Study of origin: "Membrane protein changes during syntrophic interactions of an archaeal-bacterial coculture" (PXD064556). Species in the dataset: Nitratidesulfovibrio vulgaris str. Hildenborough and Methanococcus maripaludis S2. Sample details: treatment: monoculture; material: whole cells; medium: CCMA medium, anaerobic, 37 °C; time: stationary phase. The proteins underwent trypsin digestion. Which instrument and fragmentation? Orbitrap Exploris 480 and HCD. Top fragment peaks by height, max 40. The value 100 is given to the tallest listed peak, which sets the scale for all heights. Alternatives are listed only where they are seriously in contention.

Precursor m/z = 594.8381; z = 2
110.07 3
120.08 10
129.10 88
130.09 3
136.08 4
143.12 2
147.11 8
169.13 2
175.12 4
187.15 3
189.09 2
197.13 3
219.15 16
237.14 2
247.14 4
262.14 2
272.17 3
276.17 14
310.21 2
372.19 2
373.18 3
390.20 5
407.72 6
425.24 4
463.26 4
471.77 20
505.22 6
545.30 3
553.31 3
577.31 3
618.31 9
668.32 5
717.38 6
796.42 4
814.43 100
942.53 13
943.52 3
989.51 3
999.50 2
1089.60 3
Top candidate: VFKPVLDQDK (99%)
Mods: none
Monoisotopic mass: 1187.6550 Da
Precursor mass error: +5.6 ppm
Share of listed intensity explained: 90%
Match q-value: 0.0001
Protein match: Pyruvate synthase subunit PorD (porD, Q6LX46)
Protein positions: 24-33
Taxon: Methanococcus maripaludis
Annotated peaks:
110.07 3 unassigned
120.08 10 imm(F)
129.10 88 y1-H2O
130.09 3 y1-NH3
136.08 4 unassigned
143.12 2 unassigned
147.11 8 y1
169.13 2 internal PV-CO
175.12 4 unassigned
187.15 3 unassigned
189.09 2 unassigned
197.13 3 internal PV
219.15 16 a2
237.14 2 unassigned
247.14 4 b2
262.14 2 y2
272.17 3 unassigned
276.17 14 internal FK
310.21 2 internal PVL
372.19 2 y3-H2O
373.18 3 y3-NH3
390.20 5 y3
407.72 6 y7++
425.24 4 internal PVLD
463.26 4 y8-NH3++
471.77 20 y8++
505.22 6 y4
545.30 3 y9++
553.31 3 unassigned
577.31 3 unassigned
618.31 9 y5
668.32 5 internal PVLDQD
717.38 6 y6
796.42 4 y7-H2O
814.43 100 y7
942.53 13 y8
943.52 3 unassigned
989.51 3 unassigned
999.50 2 unassigned
1089.60 3 y9